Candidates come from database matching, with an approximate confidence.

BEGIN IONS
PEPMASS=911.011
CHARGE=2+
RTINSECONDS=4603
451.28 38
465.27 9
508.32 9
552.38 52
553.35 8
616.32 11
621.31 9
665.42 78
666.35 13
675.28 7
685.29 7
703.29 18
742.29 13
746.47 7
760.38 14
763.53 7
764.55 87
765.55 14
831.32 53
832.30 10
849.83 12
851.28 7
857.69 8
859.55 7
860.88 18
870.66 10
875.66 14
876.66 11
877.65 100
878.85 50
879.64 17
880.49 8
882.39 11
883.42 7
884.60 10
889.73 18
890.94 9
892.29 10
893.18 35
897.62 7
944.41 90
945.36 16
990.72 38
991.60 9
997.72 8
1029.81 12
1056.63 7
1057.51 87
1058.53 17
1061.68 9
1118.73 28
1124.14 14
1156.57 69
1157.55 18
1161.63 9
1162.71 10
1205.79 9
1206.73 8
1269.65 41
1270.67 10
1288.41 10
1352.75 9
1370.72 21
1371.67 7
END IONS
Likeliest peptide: [TMTpro]-C[Carbamidomethyl]C[Trioxidation]SGAIIVLTK[TMTpro]
Chance of being right: 0.90
Modifications: a TMTpro tag on the N-terminus, carbamidomethylation on C1, trioxidation on C2 and a TMTpro tag on K11 | Chemical formula: C65[13C]14H139N15[15N]4O24S2 | Theoretical neutral mass: 1820.0033 Da | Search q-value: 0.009 | From protein: Pyruvate kinase PKM (PKM, P14618) | Residues: 423-433 | Species: Homo sapiens | Stretches of unproven order: none
Explained peaks: y5 = 877.65, b6 = 944.41, y4 = 764.55, b7 = 1057.51, y3 = 665.42, b8 = 1156.57, b5 = 831.32, y2 = 552.38, b9 = 1269.65, y1 = 451.28, y6 = 990.72, y8 = 1118.73, b10 = 1370.72, b3 = 703.29, b8 M+1 = 1157.55, b7 M+1 = 1058.53, b6 M+1 = 945.36, y4 M+1 = 765.55, b4 = 760.38, y3 M+1 = 666.35, b4-H2O = 742.29, b2 = 616.32, b9 M+1 = 1270.67, b5 M+1 = 832.30, b1 = 465.27, y6 M+1 = 991.60, y9 = 1205.79, b10-H2O = 1352.75, y7 = 1061.68, y2 M+1 = 553.35, y9 M+1 = 1206.73, y5-H2O = 859.55, b3-H2O = 685.29, b10 M+1 = 1371.67, a3 = 675.28, y4-H2O = 746.47

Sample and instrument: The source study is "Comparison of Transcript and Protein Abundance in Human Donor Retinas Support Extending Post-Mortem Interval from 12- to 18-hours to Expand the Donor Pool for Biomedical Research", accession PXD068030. Sample source (organism): Homo sapiens. The protease used was trypsin. Acquired on Orbitrap Eclipse with CID. The fragment scans are low resolution (about ±0.5 m/z).